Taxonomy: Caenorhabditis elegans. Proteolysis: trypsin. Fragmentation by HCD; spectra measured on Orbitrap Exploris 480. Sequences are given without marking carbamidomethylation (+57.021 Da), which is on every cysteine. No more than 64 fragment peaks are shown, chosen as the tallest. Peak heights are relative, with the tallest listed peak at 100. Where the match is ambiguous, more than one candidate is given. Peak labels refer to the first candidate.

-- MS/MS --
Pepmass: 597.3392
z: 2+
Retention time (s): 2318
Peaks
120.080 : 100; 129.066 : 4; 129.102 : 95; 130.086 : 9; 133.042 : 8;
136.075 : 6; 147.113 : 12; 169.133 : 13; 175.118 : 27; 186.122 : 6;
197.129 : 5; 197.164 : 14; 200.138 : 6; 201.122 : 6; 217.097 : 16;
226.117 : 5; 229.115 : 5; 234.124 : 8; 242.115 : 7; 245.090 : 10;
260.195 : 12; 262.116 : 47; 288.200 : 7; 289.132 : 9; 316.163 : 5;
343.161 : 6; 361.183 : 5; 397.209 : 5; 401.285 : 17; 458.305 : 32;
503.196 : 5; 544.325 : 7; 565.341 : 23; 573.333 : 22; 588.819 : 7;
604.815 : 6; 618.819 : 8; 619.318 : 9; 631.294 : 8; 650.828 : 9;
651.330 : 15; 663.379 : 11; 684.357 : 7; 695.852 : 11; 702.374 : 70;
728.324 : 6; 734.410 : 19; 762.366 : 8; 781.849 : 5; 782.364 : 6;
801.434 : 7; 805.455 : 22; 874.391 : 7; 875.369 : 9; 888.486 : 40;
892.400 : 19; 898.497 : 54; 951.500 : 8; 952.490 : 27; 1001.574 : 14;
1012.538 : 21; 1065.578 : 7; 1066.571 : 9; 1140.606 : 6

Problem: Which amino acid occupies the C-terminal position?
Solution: Arginine, symbol R.

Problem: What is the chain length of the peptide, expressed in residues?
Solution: It has 10 residues.

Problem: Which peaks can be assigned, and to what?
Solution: {"y1+": 175.118, "y2+": 288.200, "y3+": 401.285, "y5+": 663.379, "y6+": 734.410, "y7+": 805.455, "y8+": 952.490, "y9+": 1065.578, "y8-CH4SO+": 888.486, "y9-CH4SO+": 1001.574, "precursor-CH4SO++": 565.341, "precursor-NH3++": 588.819, "imm F": 120.080}

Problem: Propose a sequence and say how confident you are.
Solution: KIM(ox)AAFDIIR (confidence 0.99)

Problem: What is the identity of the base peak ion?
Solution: The peak at m/z 120.080 is assigned to imm F, which represents the immonium ion of phenylalanine.